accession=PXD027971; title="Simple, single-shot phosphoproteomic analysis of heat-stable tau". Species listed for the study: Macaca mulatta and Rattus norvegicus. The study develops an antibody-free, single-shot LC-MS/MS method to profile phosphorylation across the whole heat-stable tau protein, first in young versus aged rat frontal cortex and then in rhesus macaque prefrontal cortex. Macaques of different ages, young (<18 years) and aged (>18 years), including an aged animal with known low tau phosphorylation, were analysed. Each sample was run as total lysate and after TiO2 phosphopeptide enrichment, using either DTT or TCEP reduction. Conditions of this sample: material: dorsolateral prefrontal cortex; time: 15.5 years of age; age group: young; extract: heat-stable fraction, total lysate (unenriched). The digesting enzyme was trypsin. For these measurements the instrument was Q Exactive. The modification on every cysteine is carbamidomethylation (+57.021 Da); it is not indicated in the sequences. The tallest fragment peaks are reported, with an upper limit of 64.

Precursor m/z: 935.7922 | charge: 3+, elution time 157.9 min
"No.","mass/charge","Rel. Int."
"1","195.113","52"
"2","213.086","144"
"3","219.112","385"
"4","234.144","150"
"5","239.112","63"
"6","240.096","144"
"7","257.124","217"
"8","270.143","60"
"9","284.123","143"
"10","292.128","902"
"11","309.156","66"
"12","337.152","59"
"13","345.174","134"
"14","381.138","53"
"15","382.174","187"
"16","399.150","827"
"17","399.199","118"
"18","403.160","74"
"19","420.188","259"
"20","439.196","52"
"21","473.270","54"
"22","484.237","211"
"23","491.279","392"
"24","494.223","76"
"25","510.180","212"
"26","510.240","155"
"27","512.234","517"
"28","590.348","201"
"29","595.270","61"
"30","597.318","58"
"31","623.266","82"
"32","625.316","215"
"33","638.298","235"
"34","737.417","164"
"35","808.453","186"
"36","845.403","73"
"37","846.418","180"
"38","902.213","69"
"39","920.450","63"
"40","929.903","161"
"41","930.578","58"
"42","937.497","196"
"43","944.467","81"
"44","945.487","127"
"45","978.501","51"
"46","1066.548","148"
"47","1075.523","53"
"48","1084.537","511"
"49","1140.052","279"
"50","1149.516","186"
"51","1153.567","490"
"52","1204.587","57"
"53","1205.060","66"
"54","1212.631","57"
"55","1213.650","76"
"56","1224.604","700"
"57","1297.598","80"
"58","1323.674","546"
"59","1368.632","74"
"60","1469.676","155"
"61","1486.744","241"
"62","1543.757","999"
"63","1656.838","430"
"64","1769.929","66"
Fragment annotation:
m/z 234.144: y2
m/z 491.279: y4
m/z 590.348: y5
m/z 737.417: y6
m/z 808.453: y7
m/z 937.497: y8
m/z 1066.548: y9
m/z 1153.567: y10
m/z 1224.604: y11
m/z 1323.674: y12
m/z 1486.744: y13
m/z 1543.757: y14
m/z 1656.838: y15
m/z 1769.929: y16
m/z 978.501: y18 2+
m/z 1084.537: y20 2+
m/z 219.112: b2
m/z 382.174: b3
m/z 638.298: b5
m/z 1149.516: b10
m/z 345.174: y3-H2O
m/z 473.270: y4-H2O
m/z 1075.523: y20-H2O 2+
m/z 1140.052: y21-NH3 2+
m/z 213.086: int(PD)
m/z 257.124: int(QQ)
m/z 284.123: int(PDA)
m/z 292.128: int(YQ)
m/z 399.150: int(PDAD)
m/z 420.188: int(YQQ)
m/z 439.196: int(FYQ)
m/z 512.234: int(PDADI)
m/z 625.316: int(PDADII)
What it could be:
  AFYQQPDADIIGYVASEEAFVKESK	0.99
Mods: none
Molecular formula: C128H189N29O42
Calculated monoisotopic mass: 2804.3545 Da
Precursor mass error: +0.1 ppm